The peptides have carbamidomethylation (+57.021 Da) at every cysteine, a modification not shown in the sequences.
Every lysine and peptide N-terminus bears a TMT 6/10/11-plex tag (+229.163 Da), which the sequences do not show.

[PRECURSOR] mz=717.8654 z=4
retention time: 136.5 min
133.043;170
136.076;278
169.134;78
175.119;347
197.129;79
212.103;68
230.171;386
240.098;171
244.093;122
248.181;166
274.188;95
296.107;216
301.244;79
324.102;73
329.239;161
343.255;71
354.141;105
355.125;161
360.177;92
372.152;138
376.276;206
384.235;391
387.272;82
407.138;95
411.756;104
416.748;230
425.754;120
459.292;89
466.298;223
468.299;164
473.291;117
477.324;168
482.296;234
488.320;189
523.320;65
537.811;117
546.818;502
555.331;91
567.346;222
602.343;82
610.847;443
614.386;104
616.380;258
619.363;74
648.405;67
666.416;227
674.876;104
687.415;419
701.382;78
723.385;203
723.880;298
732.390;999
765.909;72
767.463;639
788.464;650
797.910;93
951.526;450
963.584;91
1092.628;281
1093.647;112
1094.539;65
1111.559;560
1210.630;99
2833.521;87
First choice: VHTVM[Oxidation]TLEQQDMVCYTAQTLVR
Reliability: possible
Competing matches: VHTVMTLEQQDM[Oxidation]VCYTAQTLVR (unlikely)
Protein match: Interleukin enhancer-binding factor 2 (ILF2, Q12905); Position in protein: 298-319; Precursor neutral mass: 2867.432 Da
Fragment annotation (top candidate):
  133.043 immonium C(cam)
  136.076 immonium Y
  175.119 y1
  230.171 intact tag
  274.188 y2
  301.244 a1
  329.239 b1
  372.152 int QQD
  387.272 y3
  466.298 b2
  488.320 y4
  567.346 b3
  616.380 y5
  648.405 b4-H2O
  666.416 b4
  687.415 y6
  788.464 y7
  951.526 y8
  963.584 b7-CH4SO
  1092.628 b8-CH4SO
  1094.539 y9-NH3
  1111.559 y9
  1210.630 y10

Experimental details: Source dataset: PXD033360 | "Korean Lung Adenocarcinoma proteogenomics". The sample is from Homo sapiens. The sample: material: lung tissue; clinical group: never-smoker lung adenocarcinoma without EGFR or ALK alteration; extract: tryptic peptides, high-pH reversed-phase fraction, global proteome; fraction: 22. The peptides come from proteins digested with trypsin. Note that the data were acquired on Q Exactive with HCD fragmentation.